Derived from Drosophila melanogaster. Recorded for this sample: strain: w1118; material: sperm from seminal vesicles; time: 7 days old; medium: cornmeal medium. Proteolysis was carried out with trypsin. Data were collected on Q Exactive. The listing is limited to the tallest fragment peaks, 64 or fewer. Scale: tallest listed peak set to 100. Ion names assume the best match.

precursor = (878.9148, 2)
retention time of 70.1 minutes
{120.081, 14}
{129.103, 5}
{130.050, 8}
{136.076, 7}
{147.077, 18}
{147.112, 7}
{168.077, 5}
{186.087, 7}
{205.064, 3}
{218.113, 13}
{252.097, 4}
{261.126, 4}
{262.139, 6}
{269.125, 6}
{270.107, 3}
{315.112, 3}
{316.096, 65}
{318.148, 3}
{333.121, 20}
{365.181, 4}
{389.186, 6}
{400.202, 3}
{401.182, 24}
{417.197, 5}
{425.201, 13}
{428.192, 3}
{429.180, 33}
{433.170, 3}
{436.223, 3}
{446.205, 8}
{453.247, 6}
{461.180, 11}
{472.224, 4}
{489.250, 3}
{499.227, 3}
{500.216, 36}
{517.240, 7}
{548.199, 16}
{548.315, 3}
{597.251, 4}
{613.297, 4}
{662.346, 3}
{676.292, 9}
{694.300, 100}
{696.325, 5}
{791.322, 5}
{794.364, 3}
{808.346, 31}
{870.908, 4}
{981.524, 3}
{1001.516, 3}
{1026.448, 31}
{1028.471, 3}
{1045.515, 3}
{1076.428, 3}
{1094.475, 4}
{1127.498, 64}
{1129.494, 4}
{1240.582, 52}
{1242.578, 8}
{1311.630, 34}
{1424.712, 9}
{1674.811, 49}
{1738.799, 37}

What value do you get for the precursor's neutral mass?
1755.815 Da, where the mass equals 2 times (m/z − 1.00728).

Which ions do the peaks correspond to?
[(147.112, "y1 +K"), (262.139, "y2 +D"), (425.201, "y3 +Y"), (597.251, "y5 +GD"), (694.300, "y6 +P"), (808.346, "y7 +N"), (1026.448, "y9 +FA"), (1127.498, "y10 +T"), (1240.582, "y11 +L"), (1424.712, "y13 +LA"), (186.087, "b2 +QG"), (333.121, "b3 +M[+15.9949]"), (446.205, "b4 +L"), (517.240, "b5 +A"), (129.103, "y1-H2O"), (676.292, "y6-H2O"), (791.322, "y7-NH3"), (168.077, "b2-H2O"), (269.125, "b3-CH4SO"), (315.112, "b3-H2O"), (316.096, "b3-NH3"), (428.192, "b4-H2O"), (429.180, "b4-NH3"), (453.247, "b5-CH4SO"), (499.227, "b5-H2O"), (500.216, "b5-NH3"), (613.297, "b6-NH3"), (1045.515, "b10-H2O"), (489.250, "a5"), (205.064, "int(GM[+15.9949])"), (261.126, "int(M[+15.9949]L)"), (270.107, "int(PGD)"), (318.148, "int(GM[+15.9949]L)"), (389.186, "int(GM[+15.9949]LA)"), (433.170, "int(PGDY)"), (548.199, "int(PGDYD)"), (120.081, "imm F"), (136.076, "imm Y")]

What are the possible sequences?
QGM[+15.9949]LALTFANPGDYDK
Confidence: 99%
Close rivals: none close

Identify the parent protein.
Aconitate hydratase, mitochondrial (mAcon2, Q8T4D6), residues 700 to 715.

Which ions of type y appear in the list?
y1, y2, y3, y5, y6, y7, y9, y10, y11 and y13.

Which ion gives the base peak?
m/z 694.300 is labelled y6, which refers to the last 6 residues (PGDYDK), charge 1+.